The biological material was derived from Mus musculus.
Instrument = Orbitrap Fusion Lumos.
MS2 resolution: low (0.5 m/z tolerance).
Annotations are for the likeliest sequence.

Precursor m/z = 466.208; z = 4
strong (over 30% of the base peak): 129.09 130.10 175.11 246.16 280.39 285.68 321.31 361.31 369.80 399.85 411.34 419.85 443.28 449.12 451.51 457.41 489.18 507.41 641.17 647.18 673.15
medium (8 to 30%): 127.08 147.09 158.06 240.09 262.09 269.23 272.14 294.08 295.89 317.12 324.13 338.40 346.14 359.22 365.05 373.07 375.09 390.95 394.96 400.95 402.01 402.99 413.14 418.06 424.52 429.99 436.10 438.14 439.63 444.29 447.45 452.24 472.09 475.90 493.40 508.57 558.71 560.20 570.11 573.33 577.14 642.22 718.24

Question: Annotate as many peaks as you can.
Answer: 175.11 = y(1) +R | 246.16 = y(2) +A | 361.31 = y(3) +D | 489.18 = y(4) +Q | 560.20 = y(5) +A | 647.18 = y(6) +S | 718.24 = y(7) +A | 570.11 = b(4) | 285.68 = b(4)^2 | 641.17 = b(5) +A | 321.31 = b(5)^2 | 369.80 = b(6)^2 +P | 443.28 = b(7)^2 +M[Oxidation] | 507.41 = b(8)^2 +Q | 413.14 = a(3) | 642.22 = b(5) M+1

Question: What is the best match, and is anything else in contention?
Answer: M[Oxidation]RHEAPM[Oxidation]QMASAQDAR
Estimated probability: 95%
Lower-ranked matches: M[Oxidation]RHEAPMQM[Oxidation]ASAQDAR (confidence 5%)

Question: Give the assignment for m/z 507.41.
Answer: What appears at m/z 507.41 is b(8)^2, namely the first 8 residues (MRHEAPMQ), charge 2+.

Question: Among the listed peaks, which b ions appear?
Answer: b4, b5, b6, b7 and b8.

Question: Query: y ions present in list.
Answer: y1, y2, y3, y4, y5, y6 and y7.